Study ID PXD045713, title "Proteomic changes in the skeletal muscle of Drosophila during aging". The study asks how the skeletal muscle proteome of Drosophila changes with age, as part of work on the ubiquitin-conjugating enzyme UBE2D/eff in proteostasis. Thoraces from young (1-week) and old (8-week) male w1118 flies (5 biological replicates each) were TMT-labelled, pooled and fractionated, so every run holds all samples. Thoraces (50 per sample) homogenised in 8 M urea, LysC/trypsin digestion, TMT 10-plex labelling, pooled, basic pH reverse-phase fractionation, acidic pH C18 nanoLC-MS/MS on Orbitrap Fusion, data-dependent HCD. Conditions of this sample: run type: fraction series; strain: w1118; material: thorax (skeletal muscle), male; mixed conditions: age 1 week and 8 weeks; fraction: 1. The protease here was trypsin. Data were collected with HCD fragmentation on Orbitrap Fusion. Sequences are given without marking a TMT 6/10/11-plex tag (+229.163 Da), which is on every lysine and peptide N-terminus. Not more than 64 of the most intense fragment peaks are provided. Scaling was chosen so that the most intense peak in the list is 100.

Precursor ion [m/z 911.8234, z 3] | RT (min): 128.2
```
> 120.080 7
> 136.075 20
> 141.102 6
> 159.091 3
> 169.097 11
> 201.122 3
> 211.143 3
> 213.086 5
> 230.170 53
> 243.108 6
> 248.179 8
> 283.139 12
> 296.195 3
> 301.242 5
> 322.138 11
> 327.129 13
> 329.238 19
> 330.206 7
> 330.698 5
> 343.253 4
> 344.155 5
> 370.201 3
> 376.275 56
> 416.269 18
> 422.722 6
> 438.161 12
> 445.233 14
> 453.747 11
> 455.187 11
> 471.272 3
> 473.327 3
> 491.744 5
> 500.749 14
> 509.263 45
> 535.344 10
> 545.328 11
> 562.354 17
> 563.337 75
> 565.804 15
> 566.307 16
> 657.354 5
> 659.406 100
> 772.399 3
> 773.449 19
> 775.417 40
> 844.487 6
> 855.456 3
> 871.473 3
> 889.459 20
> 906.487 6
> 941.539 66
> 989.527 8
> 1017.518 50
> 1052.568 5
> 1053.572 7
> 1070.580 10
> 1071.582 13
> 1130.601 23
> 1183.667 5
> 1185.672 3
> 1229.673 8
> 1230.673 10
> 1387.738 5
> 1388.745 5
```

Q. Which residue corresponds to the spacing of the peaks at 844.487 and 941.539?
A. Taking the difference yields 97.052, in agreement with proline (P), residue mass 97.053.

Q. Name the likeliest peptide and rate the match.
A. VSFPDNQLVTGYLEPANPWK
Estimated confidence: firm, 99%

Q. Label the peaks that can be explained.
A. y(1) (376.275), y(2) (562.354), y(3) (659.406), y(3)++ (330.206), y(4) (773.449), y(5) (844.487), y(6) (941.539), y(6)++ (471.272), y(7) (1070.580), y(8) (1183.667), b(1) (329.238), b(2) (416.269), b(3) (563.337), b(5) (775.417), b(6) (889.459), b(7) (1017.518), b(8) (1130.601), b(9) (1229.673), b(11) (1387.738), y(7)-H2O (1052.568), b(3)-H2O (545.328), a(1) (301.242), a(3) (535.344), a(7) (989.527), internal-PA-CO (141.102), internal-PA (169.097), internal-VT (201.122), internal-PD (213.086), internal-NQ (243.108), internal-PAN (283.139), internal-TGY (322.138), internal-PDN (327.129), internal-PDNQ (455.187), F immonium (120.080), Y immonium (136.075), W immonium (159.091), whole tag (230.170), y(7) 13C (1071.582), b(9) 13C (1230.673), b(11) 13C (1388.745)

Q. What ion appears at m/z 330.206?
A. Ion: y(3)++. m/z: 330.206. Corresponds to the last 3 residues (PWK), charge 2+.

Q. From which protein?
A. Uncharacterized protein, isoform C (Dmel\CG31635, M9PCB8), residues 212 to 231; the same sequence is also encoded elsewhere (other genes: 3).

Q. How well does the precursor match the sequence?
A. The theoretical value, m/z 911.8266, yields a relative error of -3.5 ppm.

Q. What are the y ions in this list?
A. y1, y2, y3, y4, y5, y6, y7 and y8.